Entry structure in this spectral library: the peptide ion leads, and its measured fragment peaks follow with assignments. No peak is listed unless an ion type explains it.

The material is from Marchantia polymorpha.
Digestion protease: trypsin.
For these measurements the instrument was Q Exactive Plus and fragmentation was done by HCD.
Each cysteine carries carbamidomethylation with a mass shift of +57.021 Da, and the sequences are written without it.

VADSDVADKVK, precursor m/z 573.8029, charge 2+
m=129.10 i=50 "y(1)-H2O", m=130.09 i=21 "y(1)-NH3", m=143.12 i=96 "a(2)", m=147.11 i=46 "y(1)", m=171.11 i=78 "b(2)", m=246.18 i=22 "y(2)", m=286.14 i=24 "b(3)", m=488.20 i=17 "b(5)", m=488.75 i=38 "y(9)++", m=524.27 i=51 "y(10)++"
m=560.34 i=29 "y(5)", m=659.41 i=29 "y(6)", m=774.43 i=20 "y(7)", m=861.47 i=35 "y(8)", m=901.42 i=14 "b(9)", m=976.49 i=100 "y(9)", m=1047.53 i=35 "y(10)"
P(correct): 0.99

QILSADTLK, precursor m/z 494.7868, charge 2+
m=101.07 i=13 "a(1)", m=129.10 i=43 "y(1)-H2O", m=130.09 i=26 "y(1)-NH3", m=141.06 i=5 "int SA-H2O", m=147.11 i=48 "y(1)", m=159.08 i=6 "int SA", m=173.13 i=12 "int LS-CO", m=183.11 i=10 "int LS-H2O", m=187.14 i=15 "int TL-CO", m=197.13 i=50 "int TL-H2O"
m=201.12 i=20 "int LS", m=214.15 i=62 "a(2)", m=215.14 i=7 "int TL", m=224.14 i=26 "b(2)-H2O", m=225.12 i=7 "b(2)-NH3", m=242.15 i=17 "b(2)", m=260.20 i=12 "y(2)", m=337.22 i=7 "b(3)-H2O", m=338.21 i=7 "b(3)-NH3", m=361.24 i=22 "y(3)"
m=374.21 i=4 "y(7)++", m=375.15 i=8 "int SADT", m=476.27 i=14 "y(4)", m=485.78 i=84 "parent-H2O++", m=547.31 i=31 "y(5)", m=610.32 i=17 "b(6)-H2O", m=634.34 i=100 "y(6)", m=711.36 i=15 "b(7)-H2O", m=747.42 i=88 "y(7)", m=860.50 i=5 "y(8)"
P(correct): 0.99

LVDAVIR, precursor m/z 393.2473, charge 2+
m=112.09 i=1 "imm. R-NH3", m=143.12 i=3 "int AV-CO", m=158.09 i=2 "y(1)-NH3", m=171.11 i=1 "int AV", m=175.12 i=18 "y(1)", m=185.16 i=71 "a(2)", m=187.07 i=2 "int DA", m=213.16 i=15 "b(2)", m=215.10 i=1 "int VD", m=271.18 i=6 "y(2)-NH3"
m=286.14 i=7 "int VDA", m=288.20 i=4 "y(2)", m=328.19 i=2 "b(3)", m=370.25 i=2 "y(3)-NH3", m=387.27 i=5 "y(3)", m=458.31 i=25 "y(4)", m=555.32 i=1 "y(5)-H2O", m=573.33 i=100 "y(5)", m=672.40 i=19 "y(6)"
P(correct): 0.99

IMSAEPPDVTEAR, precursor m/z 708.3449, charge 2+
m=104.05 i=3 "imm. M", m=131.08 i=2 "int SA-CO", m=159.08 i=8 "int SA", m=175.12 i=3 "y(1)", m=201.09 i=4 "int AE", m=217.14 i=29 "a(2)", m=219.08 i=3 "int MS", m=245.13 i=16 "b(2)", m=246.16 i=5 "y(2)", m=272.11 i=4 "int MSA-H2O"
m=288.12 i=11 "int SAE", m=290.12 i=2 "int MSA", m=314.15 i=3 "b(3)-H2O", m=332.16 i=7 "b(3)", m=375.20 i=1 "y(3)", m=385.19 i=5 "b(4)-H2O", m=394.20 i=5 "y(7)++", m=401.20 i=6 "int VTEA", m=403.20 i=2 "b(4)", m=419.16 i=10 "int MSAE"
m=442.73 i=44 "y(8)++", m=476.25 i=3 "y(4)", m=504.25 i=4 "a(5)", m=514.23 i=2 "b(5)-H2O", m=532.24 i=3 "b(5)", m=575.32 i=10 "y(5)", m=690.34 i=4 "y(6)", m=787.39 i=12 "y(7)", m=867.42 i=3 "y(8)-NH3", m=884.45 i=100 "y(8)"
m=995.48 i=2 "y(9)-H2O", m=1013.49 i=14 "y(9)", m=1084.53 i=8 "y(10)", m=1171.56 i=30 "y(11)"
P(correct): 0.99

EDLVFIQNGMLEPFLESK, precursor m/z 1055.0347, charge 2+
m=120.08 i=11 "imm. F", m=129.10 i=6 "y(1)-H2O", m=147.11 i=6 "y(1)", m=213.16 i=5 "int LV", m=229.12 i=6 "int DL", m=233.16 i=7 "int FI-CO", m=234.14 i=20 "y(2)", m=243.13 i=5 "int LE", m=245.08 i=27 "b(2)", m=247.14 i=7 "int VF"
m=261.16 i=6 "int FI", m=328.19 i=5 "int DLV", m=330.16 i=5 "a(3)", m=340.15 i=13 "b(3)-H2O", m=345.18 i=10 "y(3)-H2O", m=358.16 i=65 "b(3)", m=360.23 i=6 "int LVF", m=363.18 i=15 "y(3)", m=389.22 i=5 "int FIQ", m=429.23 i=12 "a(4)"
m=439.22 i=16 "b(4)-H2O", m=457.23 i=28 "b(4)", m=475.25 i=5 "int DLVF", m=476.27 i=12 "y(4)", m=487.25 i=9 "int LEPF", m=576.30 i=10 "a(5)", m=586.28 i=12 "b(5)-H2O", m=604.30 i=20 "b(5)", m=623.34 i=5 "y(5)", m=702.38 i=6 "y(6)-H2O"
m=717.38 i=8 "b(6)", m=720.39 i=100 "y(6)", m=831.41 i=12 "y(7)-H2O", m=849.44 i=18 "y(7)", m=962.51 i=15 "y(8)", m=1150.57 i=29 "y(10)", m=1264.62 i=32 "y(11)", m=1372.63 i=5 "b(12)-NH3", m=1374.66 i=6 "y(12)-H2O", m=1375.65 i=26 "y(12)-NH3"
m=1392.68 i=26 "y(12)", m=1505.76 i=27 "y(13)", m=1652.83 i=25 "y(14)"
P(correct): 0.99